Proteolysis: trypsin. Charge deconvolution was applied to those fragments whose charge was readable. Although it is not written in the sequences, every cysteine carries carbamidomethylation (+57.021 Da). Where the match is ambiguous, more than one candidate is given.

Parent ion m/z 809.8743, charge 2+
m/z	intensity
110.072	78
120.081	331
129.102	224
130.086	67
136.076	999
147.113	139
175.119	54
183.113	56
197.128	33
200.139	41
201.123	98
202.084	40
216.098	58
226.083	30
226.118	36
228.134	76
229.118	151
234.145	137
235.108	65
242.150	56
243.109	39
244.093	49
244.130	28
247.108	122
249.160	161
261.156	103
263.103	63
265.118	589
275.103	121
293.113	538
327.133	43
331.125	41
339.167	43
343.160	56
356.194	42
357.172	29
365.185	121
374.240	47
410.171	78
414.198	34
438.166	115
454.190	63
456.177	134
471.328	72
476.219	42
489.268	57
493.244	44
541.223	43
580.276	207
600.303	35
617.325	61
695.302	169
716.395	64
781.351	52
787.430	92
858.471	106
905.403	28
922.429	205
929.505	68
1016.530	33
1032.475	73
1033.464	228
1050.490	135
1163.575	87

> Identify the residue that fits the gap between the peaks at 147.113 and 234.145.
The gap amounts to 87.032; the matching residue is serine (S) at residue mass 87.032.

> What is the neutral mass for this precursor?
Applying (m/z − 1.00728) × 2 yields 1617.734 Da.

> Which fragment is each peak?
147.113: y1 +K | 234.145: y2 +S | 365.185: y3 +M | 493.244: y4 +Q | 580.276: y5 +S | 695.302: y6 +D | 922.429: y8 +NL | 1050.490: y9 +Q | 1163.575: y10 +I | 293.113: b2 +EY | 456.177: b3 +Y | 129.102: y1-H2O | 130.086: y1-NH3 | 476.219: y4-NH3 | 905.403: y8-NH3 | 1032.475: y9-H2O | 1033.464: y9-NH3 | 275.103: b2-H2O | 438.166: b3-H2O | 265.118: a2 | 200.139: internal-NL-CO | 201.123: internal-LD-CO | 216.098: internal-SQ | 228.134: internal-NL | 229.118: internal-LD | 242.150: internal-IQ | 243.109: internal-QN | 327.133: internal-YY | 331.125: internal-DSQ | 343.160: internal-NLD | 356.194: internal-IQN | 136.076: immonium Y

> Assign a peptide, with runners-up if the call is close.
1) EYYIQNLDSQMSK (confidence 99%)

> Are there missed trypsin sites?
No missed sites.

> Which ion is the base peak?
That's immonium Y at m/z 136.076, in other words the immonium ion of tyrosine.

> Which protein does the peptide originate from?
Pre-mRNA-splicing factor RBM22 (LOC118274173, A0A2H1W9Y3, Spodoptera frugiperda), residues 115 to 127; the same sequence is also encoded elsewhere (other genes: 1).